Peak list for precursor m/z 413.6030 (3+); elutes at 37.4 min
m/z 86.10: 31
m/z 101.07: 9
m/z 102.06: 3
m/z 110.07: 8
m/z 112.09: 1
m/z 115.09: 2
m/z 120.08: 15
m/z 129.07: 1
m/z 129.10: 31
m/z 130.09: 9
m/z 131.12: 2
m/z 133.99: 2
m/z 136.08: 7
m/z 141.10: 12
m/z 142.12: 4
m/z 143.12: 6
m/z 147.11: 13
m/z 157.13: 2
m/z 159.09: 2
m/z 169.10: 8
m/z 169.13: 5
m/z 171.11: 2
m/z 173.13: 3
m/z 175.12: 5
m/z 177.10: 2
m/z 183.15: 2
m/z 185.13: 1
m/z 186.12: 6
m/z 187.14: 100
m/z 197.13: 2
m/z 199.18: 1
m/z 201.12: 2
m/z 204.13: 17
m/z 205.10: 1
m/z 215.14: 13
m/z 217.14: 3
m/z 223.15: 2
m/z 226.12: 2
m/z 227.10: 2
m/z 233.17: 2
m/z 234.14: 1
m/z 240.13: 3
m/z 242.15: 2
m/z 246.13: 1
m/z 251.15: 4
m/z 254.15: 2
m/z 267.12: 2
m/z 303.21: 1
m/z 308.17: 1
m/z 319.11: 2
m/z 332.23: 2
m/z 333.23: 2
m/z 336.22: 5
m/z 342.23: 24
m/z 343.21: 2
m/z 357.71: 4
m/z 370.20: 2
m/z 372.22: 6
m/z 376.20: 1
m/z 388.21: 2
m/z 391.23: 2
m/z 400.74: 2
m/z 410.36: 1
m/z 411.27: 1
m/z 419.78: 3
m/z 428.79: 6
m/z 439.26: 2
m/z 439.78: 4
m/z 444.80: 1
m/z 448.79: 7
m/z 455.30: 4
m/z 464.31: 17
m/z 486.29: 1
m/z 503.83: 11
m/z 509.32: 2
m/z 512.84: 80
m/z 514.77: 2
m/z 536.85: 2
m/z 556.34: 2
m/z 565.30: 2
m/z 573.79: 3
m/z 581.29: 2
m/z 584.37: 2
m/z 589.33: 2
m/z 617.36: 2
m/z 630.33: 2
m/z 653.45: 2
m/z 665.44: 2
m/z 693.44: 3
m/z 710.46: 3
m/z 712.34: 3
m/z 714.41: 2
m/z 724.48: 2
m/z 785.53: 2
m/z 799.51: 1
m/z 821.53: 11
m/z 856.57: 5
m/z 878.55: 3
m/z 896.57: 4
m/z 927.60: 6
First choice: TLPAALRALKGK
Probability: 99%
Monoisotopic mass: 1237.7870 Da; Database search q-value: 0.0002; From protein: Myotubularin-related protein 13 (Sbf2, E9PXF8); Protein positions: 571-582
Peak labels: 147.11 [y1], 204.13 [y2], 332.23 [y3], 785.53 [y7], 856.57 [y8], 428.79 [y8(2+)], 927.60 [y9], 464.31 [y9(2+)], 512.84 [y10(2+)], 342.23 [y10(3+)], 215.14 [b2], 129.10 [y1-H2O], 130.09 [y1-NH3], 186.12 [y2-H2O], 197.13 [b2-H2O], 187.14 [a2], 141.10 [internal PA-CO], 157.13 [internal AL-CO], 169.10 [internal PA], 185.13 [internal AL], 240.13 [internal PAA], 86.10 [L/I immonium], 112.09 [R-NH3 immonium]

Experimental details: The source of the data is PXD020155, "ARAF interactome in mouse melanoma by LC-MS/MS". The sample was sourced from Mus musculus. Sample conditions: strain: NRAS-mutated mouse melanoma cells; material: cultured melanoma cells; medium: HAM F-12 with 10% fetal bovine serum; extract: anti-ARAF immunoprecipitation, on-bead tryptic digest. The sample was digested using trypsin. Mass spectrometer Q Exactive HF-X, fragmentation HCD.